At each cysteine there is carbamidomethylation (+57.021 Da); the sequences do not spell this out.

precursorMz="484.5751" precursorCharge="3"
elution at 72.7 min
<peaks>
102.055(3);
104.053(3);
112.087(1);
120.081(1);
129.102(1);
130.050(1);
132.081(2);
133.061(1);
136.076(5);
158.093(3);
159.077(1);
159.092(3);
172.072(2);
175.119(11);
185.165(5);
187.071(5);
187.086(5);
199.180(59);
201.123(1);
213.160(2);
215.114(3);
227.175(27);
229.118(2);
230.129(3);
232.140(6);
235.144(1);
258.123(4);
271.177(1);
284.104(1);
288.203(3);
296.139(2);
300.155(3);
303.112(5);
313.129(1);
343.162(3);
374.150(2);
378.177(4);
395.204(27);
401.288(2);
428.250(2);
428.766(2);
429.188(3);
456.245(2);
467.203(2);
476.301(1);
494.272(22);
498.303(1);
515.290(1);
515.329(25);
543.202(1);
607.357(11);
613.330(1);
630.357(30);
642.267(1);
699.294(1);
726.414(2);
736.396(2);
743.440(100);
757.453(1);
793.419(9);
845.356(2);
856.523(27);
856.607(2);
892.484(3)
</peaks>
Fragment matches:
175.12  y1
232.14  y2
395.20  y3
494.27  y4
607.36  y5
736.40  y6
793.42  y7
892.48  y8
258.12  b2
429.19  b4
845.36  b8
158.09  y1-NH3
215.11  y2-NH3
378.18  y3-NH3
543.20  b5-NH3
642.27  b6-NH3
699.29  b7-NH3
230.13  a2
300.16  int GEL
303.11  int NGM
102.06  immonium E
104.05  immonium M
112.09  immonium R-NH3
136.08  immonium Y
159.09  immonium W
Rank 1: AWNGMVGELVYGR (confidence 99%)
Modified residues: none; Monoisotopic mass: 1450.7027 Da; Precursor error: +0.5 ppm; Matched intensity: 29%; Cleavages seen: 10 of 12; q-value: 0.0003; Observed mass: 1450.703 Da

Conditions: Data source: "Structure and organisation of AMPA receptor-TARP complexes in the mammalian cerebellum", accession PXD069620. Sample source (organism): Sus scrofa domesticus. The sample: material: cerebellar synaptosome AMPA receptor complexes; treatment: GluA4 nanobody (Nb74) pull-down. Digested with trypsin. Tandem mass spectra were obtained on Q Exactive Plus by means of HCD fragmentation.